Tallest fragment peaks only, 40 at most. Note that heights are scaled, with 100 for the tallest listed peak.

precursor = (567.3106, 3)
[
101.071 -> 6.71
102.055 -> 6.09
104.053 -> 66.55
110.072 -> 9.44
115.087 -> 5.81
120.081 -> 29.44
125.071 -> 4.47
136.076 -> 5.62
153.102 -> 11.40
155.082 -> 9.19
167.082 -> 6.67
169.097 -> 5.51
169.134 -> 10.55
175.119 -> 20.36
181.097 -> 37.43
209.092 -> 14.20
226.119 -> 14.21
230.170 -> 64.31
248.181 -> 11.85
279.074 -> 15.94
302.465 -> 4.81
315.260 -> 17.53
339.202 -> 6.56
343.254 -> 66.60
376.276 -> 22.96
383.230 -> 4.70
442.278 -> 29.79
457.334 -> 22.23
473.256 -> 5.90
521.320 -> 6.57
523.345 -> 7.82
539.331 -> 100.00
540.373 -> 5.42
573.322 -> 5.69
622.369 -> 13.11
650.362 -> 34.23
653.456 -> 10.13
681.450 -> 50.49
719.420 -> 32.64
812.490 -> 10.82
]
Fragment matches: 175.119 [y1], 442.278 [y4], 539.331 [y5], 343.254 [b1], 681.450 [b4], 812.490 [b5], 622.369 [y6-H3PO4], 719.420 [y7-H3PO4], 315.260 [a1], 540.373 [a3], 653.456 [a4], 155.082 [internal PG], 169.097 [internal AP], 226.119 [internal PQ], 279.074 [internal PT(+79.97)], 339.202 [internal PQL], 101.071 [Imm-Q], 104.053 [Imm-M], 230.170 [whole tag]
Call: (+229.16)-LPQLMAPT(+79.97)PPGLR
Confidence: firm
Modifications: a TMT 6/10/11-plex tag on the N-terminus and phosphorylation on T8
Molecular formula: C71[13C]4H128N18[15N]O21PS
Monoisotopic mass: 1698.9095 Da
Error: +0.3 ppm
Bond coverage: 6 of 12
From protein: Dedicator of cytokinesis protein 6 (DOCK6, Q96HP0)
Precursor neutral mass: 1698.910 Da
Order not fixed by the main ion series: P2-L4, A6-T8, P10-L12

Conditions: Taxon: Homo sapiens. Experimental condition: strain: MCF-7; material: cells; mixed conditions: estrogen; estrogen plus rapamycin. Data acquired on Q Exactive.